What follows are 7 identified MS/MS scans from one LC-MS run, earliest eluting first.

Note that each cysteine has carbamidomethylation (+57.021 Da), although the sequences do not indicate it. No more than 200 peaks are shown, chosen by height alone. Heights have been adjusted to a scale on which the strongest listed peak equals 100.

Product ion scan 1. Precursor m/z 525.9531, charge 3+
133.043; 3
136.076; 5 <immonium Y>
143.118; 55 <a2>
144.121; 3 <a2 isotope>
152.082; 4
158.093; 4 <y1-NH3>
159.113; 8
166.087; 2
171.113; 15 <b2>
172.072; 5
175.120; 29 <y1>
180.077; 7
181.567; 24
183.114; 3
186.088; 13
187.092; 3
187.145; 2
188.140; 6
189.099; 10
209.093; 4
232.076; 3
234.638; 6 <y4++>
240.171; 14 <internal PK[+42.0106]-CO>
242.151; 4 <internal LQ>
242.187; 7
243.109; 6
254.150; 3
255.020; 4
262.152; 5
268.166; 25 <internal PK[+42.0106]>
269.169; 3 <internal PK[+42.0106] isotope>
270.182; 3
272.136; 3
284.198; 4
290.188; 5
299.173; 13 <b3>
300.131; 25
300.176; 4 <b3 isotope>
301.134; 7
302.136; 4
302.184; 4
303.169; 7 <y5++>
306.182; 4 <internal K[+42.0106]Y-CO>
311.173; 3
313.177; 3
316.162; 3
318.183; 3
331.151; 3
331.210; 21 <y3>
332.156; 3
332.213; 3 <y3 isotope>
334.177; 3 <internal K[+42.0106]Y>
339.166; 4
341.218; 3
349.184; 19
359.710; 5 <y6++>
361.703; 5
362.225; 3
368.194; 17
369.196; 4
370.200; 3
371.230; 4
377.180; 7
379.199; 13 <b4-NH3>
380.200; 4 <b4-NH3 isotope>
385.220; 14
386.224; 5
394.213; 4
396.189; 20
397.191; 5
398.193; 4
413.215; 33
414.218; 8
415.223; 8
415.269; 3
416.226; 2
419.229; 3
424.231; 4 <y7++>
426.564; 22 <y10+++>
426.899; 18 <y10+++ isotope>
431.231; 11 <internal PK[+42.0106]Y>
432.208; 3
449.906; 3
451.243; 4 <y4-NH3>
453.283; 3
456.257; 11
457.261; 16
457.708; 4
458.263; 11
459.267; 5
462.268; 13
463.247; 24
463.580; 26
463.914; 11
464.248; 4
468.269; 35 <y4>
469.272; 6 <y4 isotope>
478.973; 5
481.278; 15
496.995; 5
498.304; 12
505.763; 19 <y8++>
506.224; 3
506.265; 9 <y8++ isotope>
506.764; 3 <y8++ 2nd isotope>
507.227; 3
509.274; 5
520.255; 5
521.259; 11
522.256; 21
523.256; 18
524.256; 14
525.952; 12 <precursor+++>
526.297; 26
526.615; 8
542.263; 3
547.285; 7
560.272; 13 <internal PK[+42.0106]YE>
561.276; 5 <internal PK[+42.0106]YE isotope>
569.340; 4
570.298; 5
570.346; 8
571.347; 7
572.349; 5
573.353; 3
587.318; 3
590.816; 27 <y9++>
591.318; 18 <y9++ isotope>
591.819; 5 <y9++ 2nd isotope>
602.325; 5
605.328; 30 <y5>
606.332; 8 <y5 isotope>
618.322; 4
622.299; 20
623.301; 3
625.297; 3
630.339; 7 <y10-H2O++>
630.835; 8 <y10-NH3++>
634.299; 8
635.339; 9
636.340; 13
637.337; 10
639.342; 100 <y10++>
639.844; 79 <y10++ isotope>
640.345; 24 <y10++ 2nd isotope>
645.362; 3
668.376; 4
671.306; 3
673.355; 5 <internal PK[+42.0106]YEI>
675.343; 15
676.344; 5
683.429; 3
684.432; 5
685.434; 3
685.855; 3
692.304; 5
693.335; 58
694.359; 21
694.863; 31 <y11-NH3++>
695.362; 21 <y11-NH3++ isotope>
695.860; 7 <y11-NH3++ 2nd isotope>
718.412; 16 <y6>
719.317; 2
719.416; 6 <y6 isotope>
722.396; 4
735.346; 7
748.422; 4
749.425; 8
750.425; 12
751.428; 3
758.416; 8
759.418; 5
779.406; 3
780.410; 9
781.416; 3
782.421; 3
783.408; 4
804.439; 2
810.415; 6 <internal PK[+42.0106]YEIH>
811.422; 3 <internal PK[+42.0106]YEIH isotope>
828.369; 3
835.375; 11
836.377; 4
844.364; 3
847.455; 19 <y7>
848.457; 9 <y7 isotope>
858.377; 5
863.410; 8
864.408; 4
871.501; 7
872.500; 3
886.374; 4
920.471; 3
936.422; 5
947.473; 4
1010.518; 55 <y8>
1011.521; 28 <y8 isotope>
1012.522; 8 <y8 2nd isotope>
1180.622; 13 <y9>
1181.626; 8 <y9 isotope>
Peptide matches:
1. GLQPK[+42.0106]YEIHHGVR: very strong
Neutral mass: 1574.837 Da

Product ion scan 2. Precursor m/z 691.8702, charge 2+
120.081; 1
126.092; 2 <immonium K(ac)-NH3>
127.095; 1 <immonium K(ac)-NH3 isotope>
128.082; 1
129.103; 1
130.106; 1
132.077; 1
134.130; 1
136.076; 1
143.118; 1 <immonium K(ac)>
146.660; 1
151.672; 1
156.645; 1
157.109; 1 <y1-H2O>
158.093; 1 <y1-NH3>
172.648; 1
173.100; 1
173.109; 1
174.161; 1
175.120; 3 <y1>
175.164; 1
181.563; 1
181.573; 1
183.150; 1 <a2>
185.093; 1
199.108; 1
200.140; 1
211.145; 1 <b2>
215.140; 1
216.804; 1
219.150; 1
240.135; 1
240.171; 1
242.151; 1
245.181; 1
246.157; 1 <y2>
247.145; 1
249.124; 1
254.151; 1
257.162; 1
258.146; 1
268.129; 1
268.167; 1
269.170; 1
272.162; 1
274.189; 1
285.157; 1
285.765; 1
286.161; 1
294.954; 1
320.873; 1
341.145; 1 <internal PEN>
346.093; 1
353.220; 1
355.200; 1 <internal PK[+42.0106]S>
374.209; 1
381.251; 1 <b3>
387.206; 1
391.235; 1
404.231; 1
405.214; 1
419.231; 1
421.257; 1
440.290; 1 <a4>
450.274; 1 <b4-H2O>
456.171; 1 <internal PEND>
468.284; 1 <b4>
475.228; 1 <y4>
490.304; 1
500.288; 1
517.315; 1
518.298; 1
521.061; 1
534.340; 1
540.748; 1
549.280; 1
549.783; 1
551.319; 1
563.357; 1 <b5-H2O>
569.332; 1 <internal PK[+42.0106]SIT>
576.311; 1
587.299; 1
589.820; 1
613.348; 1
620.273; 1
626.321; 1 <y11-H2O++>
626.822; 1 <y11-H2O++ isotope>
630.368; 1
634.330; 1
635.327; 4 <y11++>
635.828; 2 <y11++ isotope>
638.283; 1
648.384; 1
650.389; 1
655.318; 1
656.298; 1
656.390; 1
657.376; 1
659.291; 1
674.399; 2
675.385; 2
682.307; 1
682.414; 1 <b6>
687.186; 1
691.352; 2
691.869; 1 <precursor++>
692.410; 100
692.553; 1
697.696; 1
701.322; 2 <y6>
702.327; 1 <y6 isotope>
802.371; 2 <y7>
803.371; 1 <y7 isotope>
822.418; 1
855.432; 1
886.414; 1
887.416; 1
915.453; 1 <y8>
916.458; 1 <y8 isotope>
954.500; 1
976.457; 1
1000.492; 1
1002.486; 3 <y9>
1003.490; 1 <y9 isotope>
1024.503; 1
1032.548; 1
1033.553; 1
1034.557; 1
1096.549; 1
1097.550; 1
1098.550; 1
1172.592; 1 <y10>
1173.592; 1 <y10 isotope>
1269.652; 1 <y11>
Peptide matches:
1. IPK[+42.0106]SITPENDAR: very strong
Neutral mass: 1381.726 Da

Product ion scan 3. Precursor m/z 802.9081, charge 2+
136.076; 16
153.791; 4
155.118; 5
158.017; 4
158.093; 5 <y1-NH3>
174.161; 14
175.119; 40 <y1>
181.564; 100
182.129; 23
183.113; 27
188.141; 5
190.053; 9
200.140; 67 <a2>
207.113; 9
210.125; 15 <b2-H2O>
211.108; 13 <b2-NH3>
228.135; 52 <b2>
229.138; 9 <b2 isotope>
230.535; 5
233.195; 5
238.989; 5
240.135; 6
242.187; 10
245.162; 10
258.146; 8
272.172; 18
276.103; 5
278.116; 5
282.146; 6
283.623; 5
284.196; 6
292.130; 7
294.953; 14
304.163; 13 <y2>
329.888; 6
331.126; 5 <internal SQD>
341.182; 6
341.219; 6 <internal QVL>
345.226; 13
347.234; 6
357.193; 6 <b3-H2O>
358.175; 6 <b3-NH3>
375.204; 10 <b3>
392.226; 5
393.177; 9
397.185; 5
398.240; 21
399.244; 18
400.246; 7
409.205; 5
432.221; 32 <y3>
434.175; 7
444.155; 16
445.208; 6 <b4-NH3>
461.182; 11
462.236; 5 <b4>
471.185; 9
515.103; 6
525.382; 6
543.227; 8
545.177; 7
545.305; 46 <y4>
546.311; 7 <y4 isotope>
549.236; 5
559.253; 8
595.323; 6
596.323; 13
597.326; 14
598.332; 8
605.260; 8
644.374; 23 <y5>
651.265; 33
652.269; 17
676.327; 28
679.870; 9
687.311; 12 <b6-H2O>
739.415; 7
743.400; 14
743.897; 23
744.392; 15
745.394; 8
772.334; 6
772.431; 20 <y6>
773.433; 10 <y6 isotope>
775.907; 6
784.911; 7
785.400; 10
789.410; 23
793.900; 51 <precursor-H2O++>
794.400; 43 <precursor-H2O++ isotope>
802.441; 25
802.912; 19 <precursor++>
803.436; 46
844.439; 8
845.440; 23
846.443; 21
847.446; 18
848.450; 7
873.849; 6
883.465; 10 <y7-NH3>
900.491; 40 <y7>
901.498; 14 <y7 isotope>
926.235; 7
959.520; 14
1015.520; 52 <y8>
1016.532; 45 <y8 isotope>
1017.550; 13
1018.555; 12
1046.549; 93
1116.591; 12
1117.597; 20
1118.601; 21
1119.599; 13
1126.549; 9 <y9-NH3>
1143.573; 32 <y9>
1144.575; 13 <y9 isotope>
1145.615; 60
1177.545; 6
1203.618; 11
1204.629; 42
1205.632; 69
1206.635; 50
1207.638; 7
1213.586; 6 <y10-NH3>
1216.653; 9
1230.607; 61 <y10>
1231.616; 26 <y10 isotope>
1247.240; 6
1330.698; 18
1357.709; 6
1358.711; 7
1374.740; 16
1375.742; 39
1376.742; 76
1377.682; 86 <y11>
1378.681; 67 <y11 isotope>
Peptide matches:
1. QVFSQDQQVLQER: very strong
Neutral mass: 1603.802 Da

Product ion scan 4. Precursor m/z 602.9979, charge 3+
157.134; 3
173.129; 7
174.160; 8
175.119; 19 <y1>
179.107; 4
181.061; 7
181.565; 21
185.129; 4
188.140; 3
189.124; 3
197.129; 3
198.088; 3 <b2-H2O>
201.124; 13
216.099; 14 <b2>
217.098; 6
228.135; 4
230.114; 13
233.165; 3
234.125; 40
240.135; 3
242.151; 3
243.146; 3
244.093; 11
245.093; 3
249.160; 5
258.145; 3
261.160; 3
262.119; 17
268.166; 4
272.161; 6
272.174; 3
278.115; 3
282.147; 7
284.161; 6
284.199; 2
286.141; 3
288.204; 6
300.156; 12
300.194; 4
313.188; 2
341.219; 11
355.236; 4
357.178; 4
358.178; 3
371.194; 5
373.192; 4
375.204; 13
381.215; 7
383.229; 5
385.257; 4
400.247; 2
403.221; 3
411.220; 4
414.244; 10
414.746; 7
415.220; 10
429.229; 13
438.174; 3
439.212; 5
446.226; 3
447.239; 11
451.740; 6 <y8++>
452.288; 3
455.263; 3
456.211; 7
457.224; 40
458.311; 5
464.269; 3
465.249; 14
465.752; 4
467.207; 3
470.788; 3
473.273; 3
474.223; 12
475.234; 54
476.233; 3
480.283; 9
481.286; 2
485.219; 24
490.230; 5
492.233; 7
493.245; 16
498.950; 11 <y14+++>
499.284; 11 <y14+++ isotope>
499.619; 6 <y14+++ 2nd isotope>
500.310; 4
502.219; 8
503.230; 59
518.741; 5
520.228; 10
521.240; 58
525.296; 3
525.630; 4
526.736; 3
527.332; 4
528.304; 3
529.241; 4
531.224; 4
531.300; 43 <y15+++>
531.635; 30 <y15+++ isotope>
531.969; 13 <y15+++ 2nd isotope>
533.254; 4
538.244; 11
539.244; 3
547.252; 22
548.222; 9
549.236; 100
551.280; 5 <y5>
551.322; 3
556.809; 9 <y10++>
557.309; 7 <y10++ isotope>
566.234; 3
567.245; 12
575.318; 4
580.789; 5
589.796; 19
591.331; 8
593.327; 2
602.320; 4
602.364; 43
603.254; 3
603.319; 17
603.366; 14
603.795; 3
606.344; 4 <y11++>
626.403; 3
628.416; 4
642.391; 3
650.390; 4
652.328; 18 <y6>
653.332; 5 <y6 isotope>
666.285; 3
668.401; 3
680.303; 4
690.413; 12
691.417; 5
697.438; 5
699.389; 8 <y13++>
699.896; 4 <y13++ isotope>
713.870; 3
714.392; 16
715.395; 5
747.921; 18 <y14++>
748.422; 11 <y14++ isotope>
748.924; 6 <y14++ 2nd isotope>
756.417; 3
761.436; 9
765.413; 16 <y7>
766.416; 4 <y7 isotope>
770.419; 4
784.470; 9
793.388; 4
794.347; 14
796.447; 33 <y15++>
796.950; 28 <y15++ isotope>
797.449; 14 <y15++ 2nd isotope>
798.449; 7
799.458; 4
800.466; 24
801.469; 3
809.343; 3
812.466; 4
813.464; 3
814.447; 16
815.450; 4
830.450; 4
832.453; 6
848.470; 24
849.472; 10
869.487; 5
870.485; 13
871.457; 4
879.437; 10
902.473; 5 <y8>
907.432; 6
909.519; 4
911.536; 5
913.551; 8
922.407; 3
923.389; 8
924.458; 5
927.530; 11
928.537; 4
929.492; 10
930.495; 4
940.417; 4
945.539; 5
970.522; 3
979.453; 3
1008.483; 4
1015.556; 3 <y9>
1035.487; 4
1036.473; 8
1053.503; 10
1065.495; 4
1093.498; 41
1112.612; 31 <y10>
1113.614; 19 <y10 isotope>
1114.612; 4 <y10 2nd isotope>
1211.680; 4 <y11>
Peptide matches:
1. SQPPSVVPLHLTTSTSR: strong
Neutral mass: 1805.972 Da

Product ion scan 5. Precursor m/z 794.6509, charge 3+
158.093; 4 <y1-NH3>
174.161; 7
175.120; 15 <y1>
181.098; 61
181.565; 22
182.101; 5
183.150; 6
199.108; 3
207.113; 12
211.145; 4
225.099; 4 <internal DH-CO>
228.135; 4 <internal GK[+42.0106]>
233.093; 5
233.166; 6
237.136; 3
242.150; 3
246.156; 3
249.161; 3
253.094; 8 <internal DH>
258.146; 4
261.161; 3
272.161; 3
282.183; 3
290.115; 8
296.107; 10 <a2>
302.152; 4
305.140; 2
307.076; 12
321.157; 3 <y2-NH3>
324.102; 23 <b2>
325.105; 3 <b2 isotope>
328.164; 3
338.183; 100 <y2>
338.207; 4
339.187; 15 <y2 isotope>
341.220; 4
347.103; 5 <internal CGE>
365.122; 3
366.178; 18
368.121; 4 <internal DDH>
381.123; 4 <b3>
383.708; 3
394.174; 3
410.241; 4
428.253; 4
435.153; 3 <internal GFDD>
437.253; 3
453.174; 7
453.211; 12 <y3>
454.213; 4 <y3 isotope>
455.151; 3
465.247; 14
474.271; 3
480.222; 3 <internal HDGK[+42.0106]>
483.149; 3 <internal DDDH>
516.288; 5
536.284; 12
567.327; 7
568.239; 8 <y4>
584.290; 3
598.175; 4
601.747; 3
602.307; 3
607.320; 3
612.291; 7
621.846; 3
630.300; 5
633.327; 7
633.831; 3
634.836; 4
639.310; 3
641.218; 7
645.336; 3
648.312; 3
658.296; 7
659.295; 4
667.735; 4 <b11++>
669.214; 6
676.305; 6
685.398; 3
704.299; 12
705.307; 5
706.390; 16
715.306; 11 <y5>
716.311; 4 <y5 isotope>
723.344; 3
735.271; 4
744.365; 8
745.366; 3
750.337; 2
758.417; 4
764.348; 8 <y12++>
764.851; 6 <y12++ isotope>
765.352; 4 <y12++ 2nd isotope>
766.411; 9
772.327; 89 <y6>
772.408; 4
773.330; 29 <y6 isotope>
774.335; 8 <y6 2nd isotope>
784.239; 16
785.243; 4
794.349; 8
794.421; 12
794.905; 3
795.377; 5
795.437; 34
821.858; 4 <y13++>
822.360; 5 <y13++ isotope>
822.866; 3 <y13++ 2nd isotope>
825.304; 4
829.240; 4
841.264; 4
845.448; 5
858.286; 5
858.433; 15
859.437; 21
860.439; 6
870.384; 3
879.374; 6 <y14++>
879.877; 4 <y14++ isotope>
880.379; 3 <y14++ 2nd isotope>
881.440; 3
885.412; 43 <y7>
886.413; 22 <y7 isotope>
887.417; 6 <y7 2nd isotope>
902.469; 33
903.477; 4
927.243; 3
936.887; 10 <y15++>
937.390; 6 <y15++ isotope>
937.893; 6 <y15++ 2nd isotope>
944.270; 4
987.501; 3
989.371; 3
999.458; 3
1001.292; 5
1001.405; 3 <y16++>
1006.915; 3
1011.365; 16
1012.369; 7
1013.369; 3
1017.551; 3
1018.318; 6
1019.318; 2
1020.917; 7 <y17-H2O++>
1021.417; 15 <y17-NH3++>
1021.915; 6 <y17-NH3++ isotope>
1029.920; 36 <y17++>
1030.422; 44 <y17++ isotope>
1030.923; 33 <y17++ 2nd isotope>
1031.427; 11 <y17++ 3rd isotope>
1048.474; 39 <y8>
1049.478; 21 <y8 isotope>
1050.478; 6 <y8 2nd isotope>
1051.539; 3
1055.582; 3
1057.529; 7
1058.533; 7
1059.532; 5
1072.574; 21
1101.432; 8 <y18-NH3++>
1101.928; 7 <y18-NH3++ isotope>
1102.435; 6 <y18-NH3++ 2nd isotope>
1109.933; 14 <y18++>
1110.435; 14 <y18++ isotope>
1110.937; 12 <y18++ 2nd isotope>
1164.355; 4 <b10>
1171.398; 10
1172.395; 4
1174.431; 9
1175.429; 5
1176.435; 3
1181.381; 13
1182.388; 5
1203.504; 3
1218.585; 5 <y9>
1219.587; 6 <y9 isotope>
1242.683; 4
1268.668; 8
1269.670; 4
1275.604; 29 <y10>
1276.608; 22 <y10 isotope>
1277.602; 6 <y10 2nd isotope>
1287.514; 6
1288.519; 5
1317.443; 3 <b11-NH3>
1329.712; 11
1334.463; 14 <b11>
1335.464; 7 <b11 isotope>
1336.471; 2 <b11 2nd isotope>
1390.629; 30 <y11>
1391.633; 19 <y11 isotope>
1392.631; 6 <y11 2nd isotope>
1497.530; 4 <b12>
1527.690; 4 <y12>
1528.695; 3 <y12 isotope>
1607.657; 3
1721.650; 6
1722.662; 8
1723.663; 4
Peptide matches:
1. YCGEDDDHDGK[+42.0106]YLGFDDYR: very strong
Neutral mass: 2380.931 Da

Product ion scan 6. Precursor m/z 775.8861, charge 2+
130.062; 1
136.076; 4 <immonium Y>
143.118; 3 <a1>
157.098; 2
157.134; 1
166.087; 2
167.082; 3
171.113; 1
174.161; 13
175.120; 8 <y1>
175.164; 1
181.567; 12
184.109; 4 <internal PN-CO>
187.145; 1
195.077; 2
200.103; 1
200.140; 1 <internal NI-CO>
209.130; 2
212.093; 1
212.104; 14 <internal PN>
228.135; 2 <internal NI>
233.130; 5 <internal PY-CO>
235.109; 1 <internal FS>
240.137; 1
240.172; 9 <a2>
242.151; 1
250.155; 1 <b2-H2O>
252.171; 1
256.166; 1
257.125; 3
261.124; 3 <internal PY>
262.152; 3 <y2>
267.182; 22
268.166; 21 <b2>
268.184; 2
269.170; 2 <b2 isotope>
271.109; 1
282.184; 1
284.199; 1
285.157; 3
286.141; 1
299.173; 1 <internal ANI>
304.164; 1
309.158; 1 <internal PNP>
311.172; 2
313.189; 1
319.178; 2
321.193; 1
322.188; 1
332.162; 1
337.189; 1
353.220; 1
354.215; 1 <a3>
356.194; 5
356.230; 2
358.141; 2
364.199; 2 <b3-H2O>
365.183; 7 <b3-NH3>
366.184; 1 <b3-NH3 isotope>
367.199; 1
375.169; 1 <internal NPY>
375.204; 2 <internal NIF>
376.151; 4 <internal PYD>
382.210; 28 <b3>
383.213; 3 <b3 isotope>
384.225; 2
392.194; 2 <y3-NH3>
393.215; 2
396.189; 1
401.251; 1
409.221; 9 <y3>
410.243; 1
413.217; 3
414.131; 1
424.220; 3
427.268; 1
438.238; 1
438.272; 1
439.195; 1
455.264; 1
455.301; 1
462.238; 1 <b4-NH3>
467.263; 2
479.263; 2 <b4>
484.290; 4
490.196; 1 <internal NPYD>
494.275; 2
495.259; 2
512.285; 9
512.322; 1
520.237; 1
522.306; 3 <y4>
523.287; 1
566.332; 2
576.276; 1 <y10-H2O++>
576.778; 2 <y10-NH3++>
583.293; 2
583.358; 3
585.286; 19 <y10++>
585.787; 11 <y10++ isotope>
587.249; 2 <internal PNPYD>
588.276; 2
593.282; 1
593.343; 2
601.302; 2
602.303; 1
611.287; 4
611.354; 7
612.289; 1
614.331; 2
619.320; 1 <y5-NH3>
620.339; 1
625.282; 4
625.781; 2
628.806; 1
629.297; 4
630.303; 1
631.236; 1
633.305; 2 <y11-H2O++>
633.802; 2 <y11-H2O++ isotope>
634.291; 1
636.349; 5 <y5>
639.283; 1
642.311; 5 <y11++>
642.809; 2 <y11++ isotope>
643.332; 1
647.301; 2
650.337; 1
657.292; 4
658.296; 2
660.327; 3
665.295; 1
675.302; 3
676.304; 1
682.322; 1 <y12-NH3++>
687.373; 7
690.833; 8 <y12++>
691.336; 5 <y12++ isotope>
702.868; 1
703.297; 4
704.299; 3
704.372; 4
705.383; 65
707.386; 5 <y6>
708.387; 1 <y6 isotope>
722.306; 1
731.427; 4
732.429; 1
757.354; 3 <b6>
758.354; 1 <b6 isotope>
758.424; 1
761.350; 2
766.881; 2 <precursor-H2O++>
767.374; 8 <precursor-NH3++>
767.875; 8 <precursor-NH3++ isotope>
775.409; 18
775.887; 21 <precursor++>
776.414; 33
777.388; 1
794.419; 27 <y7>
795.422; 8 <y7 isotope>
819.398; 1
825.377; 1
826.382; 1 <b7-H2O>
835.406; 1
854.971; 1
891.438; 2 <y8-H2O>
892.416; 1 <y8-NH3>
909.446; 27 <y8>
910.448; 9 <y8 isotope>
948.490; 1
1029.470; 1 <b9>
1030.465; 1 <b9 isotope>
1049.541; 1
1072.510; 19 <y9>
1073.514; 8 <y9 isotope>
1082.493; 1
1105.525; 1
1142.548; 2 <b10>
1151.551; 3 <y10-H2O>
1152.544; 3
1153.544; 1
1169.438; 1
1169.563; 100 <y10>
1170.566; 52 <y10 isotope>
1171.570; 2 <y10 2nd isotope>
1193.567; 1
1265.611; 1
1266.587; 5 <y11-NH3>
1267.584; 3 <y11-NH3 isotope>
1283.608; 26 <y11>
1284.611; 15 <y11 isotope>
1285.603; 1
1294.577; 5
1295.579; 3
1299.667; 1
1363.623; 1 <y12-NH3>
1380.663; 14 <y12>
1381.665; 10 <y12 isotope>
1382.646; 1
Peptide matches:
1. K[+42.0106]PNPYDSANIFSR: very strong
Neutral mass: 1549.758 Da

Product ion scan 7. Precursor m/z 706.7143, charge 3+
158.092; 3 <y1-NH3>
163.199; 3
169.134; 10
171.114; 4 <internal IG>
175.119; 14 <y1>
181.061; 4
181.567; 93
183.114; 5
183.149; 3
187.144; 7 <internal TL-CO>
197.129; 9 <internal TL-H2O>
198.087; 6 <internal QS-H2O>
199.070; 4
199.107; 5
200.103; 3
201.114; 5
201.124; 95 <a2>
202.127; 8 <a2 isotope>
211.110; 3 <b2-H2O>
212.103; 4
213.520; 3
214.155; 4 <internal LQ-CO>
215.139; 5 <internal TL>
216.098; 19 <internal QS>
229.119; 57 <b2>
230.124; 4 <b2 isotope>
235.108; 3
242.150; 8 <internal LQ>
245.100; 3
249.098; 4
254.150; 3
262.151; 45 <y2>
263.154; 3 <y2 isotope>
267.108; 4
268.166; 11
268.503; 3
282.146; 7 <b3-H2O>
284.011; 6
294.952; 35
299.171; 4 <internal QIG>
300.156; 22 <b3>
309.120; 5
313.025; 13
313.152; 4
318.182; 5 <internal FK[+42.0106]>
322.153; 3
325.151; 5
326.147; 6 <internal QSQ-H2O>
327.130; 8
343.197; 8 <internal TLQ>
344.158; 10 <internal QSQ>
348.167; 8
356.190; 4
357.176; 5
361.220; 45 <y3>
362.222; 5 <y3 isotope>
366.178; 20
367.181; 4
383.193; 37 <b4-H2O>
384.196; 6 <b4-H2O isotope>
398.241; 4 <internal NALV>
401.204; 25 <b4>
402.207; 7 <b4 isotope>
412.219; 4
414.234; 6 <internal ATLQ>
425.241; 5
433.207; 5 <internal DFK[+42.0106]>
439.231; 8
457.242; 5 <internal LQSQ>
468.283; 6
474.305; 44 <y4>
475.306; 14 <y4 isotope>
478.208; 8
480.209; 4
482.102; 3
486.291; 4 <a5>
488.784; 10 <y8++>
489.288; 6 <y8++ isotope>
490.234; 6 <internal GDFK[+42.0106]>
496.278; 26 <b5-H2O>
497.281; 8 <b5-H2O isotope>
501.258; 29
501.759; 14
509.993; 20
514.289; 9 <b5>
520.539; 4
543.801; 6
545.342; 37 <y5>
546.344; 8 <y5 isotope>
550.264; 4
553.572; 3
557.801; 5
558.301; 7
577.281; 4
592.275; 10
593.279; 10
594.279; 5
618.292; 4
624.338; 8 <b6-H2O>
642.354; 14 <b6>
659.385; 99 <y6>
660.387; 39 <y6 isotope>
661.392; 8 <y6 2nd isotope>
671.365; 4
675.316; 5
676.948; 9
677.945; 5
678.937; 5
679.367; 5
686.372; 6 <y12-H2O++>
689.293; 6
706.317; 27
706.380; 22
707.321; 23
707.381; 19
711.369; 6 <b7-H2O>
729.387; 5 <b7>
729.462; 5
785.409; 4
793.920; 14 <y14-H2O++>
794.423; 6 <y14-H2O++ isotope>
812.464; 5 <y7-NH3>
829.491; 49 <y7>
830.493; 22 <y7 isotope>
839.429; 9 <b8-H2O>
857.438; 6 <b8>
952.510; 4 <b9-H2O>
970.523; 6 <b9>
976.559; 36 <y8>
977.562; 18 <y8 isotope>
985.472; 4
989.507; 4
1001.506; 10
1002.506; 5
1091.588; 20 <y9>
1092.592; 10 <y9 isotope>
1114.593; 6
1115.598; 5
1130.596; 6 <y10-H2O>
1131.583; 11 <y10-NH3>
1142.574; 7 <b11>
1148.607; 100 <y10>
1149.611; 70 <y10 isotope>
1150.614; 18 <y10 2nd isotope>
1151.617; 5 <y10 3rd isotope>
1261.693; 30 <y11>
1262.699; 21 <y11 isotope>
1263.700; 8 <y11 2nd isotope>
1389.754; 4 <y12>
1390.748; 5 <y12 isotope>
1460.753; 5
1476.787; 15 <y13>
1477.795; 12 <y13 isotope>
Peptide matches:
1. DLATLQSQIGDFK[+42.0106]NALVSR: very strong
Neutral mass: 2117.121 Da

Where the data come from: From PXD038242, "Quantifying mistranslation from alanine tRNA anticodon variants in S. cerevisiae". The biological material was derived from Saccharomyces cerevisiae. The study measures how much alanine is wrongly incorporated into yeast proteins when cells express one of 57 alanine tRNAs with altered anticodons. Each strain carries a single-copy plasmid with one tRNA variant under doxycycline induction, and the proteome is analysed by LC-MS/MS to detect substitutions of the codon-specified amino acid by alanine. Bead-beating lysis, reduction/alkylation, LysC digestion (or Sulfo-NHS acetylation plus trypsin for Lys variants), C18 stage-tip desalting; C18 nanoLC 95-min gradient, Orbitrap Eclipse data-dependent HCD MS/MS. Sample conditions: material: cells; medium: medium lacking leucine and uracil. Proteins were subjected to digestion with trypsin. Spectra from Orbitrap Eclipse, fragmentation method HCD.